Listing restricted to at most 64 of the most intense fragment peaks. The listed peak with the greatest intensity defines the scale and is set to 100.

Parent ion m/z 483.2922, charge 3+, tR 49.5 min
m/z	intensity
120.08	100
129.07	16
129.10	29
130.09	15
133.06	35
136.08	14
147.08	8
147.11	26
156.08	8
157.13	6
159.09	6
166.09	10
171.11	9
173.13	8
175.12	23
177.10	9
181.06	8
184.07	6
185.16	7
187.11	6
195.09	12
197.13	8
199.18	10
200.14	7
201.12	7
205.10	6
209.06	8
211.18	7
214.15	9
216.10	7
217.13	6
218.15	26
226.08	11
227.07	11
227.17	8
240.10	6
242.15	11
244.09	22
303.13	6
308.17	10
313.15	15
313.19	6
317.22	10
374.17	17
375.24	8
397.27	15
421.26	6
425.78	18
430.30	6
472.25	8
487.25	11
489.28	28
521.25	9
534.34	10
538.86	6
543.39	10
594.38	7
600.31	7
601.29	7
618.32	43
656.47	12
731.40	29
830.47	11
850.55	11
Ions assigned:
129.10  y1-H2O
130.09  y1-NH3
147.11  y1
200.14  y2-H2O
201.12  y2-NH3
216.10  a2
218.15  y2
226.08  b2-H2O
227.07  b2-NH3
244.09  b2
308.17  int LGH
317.22  y3
397.27  y7++
421.26  int LLGH
425.78  y8++
430.30  y4
538.86  y10++
543.39  y5
594.38  y11-NH3++
656.47  y6
850.55  y8
Proposed peptide: DQQLLGHLLLVAK
Est. probability: 99%
Alternative assignments: n/a
Calculated monoisotopic mass: 1446.8558 Da | Precursor mass error: -0.7 ppm | Share of listed intensity explained: 32% | Backbone bonds with an ion: 10 of 12 | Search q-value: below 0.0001 | Protein's organism: Mus musculus | Peptide ends: one end was not made by the enzyme | Order not fixed by the main ion series: D1-Q2

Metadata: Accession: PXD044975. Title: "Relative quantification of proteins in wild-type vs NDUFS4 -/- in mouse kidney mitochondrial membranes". Source organism: Mus musculus. Conditions of this sample: material: kidney mitochondrial membranes; genotype: wild type; health: healthy; time: age 4-5 weeks. Protein digestion was performed with trypsin. The fragmentation method was HCD, and the measurements were made on Q Exactive HF.